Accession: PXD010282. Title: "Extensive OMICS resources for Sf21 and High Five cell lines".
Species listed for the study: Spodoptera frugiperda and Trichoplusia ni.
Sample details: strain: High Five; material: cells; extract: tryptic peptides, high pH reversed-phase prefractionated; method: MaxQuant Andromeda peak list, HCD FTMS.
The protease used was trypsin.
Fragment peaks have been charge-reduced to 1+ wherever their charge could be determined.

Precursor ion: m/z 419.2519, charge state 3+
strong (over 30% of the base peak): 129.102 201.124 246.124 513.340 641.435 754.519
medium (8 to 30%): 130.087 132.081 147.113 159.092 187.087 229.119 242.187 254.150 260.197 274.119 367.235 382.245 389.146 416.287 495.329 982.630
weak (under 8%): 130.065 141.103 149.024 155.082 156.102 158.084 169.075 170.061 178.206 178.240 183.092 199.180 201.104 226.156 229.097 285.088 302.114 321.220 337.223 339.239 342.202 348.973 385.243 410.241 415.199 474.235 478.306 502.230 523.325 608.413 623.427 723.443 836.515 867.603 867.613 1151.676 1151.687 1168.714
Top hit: SWDILKPGVLK (firm)
Modifications: none
Calculated mass: 1254.7336 Da
Precursor error: +0.2 ppm
Explained intensity: 81%
Bond coverage: 9 of 10
Order not fixed by the main ion series: G8-V9
Matched peaks:
ion	m/z
y1	147.113
y2	260.197
y4	416.287
y5	513.340
y6	641.435
y6++	321.220
y7	754.519
y8	867.603
y9	982.630
y10	1168.714
b2	274.119
b3	389.146
b4	502.230
y1-H2O	129.102
y1-NH3	130.087
y2-H2O	242.187
y10-NH3	1151.687
a2	246.124
a4	474.235
internal PG	155.082
internal DI-CO	201.124
internal KP	226.156
internal DI	229.119
internal PGV	254.150
internal WD	302.114
internal LKP	339.239
internal DIL	342.202
internal PGVL	367.235
internal KPGV	382.245
internal WDI	415.199
immonium W	159.092